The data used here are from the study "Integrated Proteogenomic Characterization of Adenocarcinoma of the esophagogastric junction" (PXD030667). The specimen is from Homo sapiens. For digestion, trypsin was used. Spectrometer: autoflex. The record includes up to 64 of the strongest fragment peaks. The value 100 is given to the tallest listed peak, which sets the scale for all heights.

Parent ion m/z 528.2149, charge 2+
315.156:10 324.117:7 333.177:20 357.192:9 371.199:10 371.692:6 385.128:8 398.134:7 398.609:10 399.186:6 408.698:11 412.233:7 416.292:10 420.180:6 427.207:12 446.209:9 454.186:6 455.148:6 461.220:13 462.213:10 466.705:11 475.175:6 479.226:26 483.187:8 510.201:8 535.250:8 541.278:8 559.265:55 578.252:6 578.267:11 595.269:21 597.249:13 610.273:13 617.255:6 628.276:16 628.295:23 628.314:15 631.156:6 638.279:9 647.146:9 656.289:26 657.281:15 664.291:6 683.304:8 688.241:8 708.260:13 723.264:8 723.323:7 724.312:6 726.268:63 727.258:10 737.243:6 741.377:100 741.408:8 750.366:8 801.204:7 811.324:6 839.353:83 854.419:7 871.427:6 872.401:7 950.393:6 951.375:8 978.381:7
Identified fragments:
- 741.377: y7-H3PO4
- 839.353: y7
- 726.268: y6
- 559.265: y5
- 479.226: prec-H3PO4++
- 628.295: y6-H3PO4
- 333.177: y3
- 708.260: y6-H2O
- 462.213: y4
- 371.199: y7-H3PO4++
- 723.264: b6
- 951.375: y8-NH3
- 950.393: y8-H2O
- 399.186: b4-H3PO4
- 420.180: y7++
Best hit: SEIS[+79.9663]PEGEK
Chance of being right: 0.99
Other candidates: n/a
Theoretical neutral mass: 1054.4220 Da | Error: -6.4 ppm | Matched intensity: 49% | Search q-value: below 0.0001 | From protein: Serine/threonine-protein kinase Nek1 (NEK1, Q96PY6) | Organism: Homo sapiens | Measured neutral mass: 1054.415 Da | Order not fixed by the main ion series: S1-E2, G7-K9